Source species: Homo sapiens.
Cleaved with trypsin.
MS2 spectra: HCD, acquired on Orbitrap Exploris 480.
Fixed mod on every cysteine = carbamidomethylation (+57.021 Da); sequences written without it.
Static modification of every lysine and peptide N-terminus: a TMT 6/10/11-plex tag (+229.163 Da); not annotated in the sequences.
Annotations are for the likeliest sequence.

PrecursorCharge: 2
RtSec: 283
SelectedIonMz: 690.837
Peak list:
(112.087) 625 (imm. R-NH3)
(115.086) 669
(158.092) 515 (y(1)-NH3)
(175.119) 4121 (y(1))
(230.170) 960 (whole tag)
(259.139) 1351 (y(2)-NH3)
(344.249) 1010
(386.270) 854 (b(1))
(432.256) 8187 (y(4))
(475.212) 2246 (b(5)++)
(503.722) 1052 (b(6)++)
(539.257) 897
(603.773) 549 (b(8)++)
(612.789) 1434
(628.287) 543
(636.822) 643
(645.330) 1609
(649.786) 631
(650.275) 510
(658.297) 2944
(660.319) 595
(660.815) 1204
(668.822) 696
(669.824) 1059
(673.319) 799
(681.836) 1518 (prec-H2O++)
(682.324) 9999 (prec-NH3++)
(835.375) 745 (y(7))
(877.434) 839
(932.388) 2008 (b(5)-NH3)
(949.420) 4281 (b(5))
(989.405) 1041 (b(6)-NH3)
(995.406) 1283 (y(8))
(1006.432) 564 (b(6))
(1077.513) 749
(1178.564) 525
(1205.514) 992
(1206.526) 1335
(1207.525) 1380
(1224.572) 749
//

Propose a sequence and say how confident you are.
  RCCQDGVTR	very strong, 99%

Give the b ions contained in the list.
b1, b5, b6 and b8.

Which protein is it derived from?
Complement C4-A (C4A, P0C0L4), residues 701 to 709 (not unique: other genes encoding it, 1).

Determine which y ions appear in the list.
y1, y4, y7 and y8.